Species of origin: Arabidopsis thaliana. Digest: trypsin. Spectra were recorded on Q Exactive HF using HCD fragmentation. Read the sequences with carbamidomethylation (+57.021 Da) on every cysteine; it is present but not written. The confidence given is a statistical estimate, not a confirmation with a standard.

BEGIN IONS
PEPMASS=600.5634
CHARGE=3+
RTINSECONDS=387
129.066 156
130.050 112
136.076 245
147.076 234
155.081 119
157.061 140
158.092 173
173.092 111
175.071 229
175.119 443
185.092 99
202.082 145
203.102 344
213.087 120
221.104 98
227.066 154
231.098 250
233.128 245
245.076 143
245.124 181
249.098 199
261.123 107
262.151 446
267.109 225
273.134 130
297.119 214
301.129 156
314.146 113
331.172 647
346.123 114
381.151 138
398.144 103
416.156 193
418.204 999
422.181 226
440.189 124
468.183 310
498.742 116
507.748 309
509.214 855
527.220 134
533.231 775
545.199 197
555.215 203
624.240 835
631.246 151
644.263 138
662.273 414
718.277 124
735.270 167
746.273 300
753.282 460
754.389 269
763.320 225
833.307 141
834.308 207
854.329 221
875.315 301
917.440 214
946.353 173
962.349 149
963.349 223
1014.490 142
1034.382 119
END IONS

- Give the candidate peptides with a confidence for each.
  SNEHYDEATEDSCSR, 0.99

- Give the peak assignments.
  imm(Y) (136.076), y1-NH3 (158.092), y1 (175.119), b2 (202.082), y2-NH3 (245.124), y2 (262.151), internal TED (346.123), internal NEH (381.151), internal HYD (416.156), y3 (422.181), a4 (440.189), b4 (468.183), y4 (509.214), internal EHYD (545.199), y5 (624.240), b5 (631.246), a6 (718.277), b6 (746.273), y6 (753.282), y7 (854.329), b7 (875.315), b8 (946.353)

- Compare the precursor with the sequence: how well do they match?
  m/z (calc) = 600.5640; error = -0.9 ppm.